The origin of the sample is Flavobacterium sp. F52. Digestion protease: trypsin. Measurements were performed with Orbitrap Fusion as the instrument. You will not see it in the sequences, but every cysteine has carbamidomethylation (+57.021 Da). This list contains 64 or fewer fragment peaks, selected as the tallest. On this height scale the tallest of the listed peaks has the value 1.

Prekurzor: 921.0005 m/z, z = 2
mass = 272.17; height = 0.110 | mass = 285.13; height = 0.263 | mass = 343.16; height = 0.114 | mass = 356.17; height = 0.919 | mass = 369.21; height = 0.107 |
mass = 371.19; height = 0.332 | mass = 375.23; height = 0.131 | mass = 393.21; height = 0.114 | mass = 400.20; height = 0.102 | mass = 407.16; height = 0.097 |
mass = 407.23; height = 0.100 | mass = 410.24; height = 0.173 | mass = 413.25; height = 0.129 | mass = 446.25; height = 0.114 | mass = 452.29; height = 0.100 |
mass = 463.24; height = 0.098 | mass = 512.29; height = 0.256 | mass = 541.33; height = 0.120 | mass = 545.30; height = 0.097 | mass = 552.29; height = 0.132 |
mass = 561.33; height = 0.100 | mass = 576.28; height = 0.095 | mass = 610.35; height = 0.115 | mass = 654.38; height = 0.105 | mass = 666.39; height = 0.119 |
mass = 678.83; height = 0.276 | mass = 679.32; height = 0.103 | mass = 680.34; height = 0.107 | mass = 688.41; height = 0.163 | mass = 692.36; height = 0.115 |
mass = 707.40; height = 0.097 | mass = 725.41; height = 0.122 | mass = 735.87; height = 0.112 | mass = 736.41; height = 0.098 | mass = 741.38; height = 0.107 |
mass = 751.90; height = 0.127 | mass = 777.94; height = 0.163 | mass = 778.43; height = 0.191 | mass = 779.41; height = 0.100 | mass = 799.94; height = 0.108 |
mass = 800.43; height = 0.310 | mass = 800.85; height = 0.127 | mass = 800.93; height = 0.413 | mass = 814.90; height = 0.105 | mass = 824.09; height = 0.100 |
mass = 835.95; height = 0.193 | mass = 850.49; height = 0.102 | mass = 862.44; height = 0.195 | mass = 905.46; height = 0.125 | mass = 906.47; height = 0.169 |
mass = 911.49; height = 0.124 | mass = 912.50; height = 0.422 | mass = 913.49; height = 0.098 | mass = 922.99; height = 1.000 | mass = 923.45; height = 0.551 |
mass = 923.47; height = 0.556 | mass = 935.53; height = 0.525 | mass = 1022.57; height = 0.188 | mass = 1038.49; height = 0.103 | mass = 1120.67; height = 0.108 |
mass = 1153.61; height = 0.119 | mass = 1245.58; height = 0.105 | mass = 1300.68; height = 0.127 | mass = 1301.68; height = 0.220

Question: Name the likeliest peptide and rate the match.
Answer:
1) LQVSIFMSPINVHVTR, probability 99%

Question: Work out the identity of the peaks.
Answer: {"y3": 375.23, "b4-H2O": 410.24, "y4": 512.29, "b5": 541.33, "b6": 688.41, "y6-H2O": 707.40, "y6": 725.41, "y14++": 800.43, "y14++ isotope": 800.93, "b8": 906.47, "parent-NH3++": 912.50, "y8": 935.53, "y9": 1022.57, "y10": 1153.61, "y11": 1300.68}
Probably co-isolated: FHAPVIAIAGGLGSFEPR (2+, m/z 919.99): y2 272.17, b2 285.13, b3 356.17, b5 552.29, b7 736.41, y8 862.44